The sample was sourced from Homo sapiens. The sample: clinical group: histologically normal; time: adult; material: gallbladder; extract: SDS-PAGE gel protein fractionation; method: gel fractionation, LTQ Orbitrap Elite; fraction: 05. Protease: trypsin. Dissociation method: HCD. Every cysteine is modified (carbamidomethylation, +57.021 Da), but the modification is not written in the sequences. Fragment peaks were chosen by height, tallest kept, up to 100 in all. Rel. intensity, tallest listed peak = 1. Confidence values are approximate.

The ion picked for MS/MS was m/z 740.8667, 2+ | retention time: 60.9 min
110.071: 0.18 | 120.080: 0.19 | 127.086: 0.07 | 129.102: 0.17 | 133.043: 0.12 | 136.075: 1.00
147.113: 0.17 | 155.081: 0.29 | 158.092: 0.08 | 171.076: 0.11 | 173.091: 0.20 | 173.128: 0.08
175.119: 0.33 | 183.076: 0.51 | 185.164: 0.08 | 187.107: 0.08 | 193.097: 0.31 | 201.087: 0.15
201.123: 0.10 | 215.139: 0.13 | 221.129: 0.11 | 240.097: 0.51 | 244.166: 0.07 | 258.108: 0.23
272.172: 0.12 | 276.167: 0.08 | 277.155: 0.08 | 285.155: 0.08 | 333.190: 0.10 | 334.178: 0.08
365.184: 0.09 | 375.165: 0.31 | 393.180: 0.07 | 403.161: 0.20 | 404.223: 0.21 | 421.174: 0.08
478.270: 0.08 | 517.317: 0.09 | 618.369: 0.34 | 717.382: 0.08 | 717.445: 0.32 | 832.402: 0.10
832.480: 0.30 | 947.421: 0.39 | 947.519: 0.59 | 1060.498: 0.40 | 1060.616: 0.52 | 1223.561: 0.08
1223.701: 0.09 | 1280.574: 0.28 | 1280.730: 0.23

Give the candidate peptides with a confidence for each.
(+42.01)-SAGYLDDVTLASAR
How sure: 99%
Lower-ranked matches: none

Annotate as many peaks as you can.
y1 175.119; y3 333.190; y4 404.223; y5 517.317; y6 618.369; b2 201.087; b3 258.108; b4 421.174; y1-NH3 158.092; b2-H2O 183.076; b3-H2O 240.097; b4-H2O 403.161; a2 173.091; a4 393.180; int GYL 334.178; Y immonium 136.075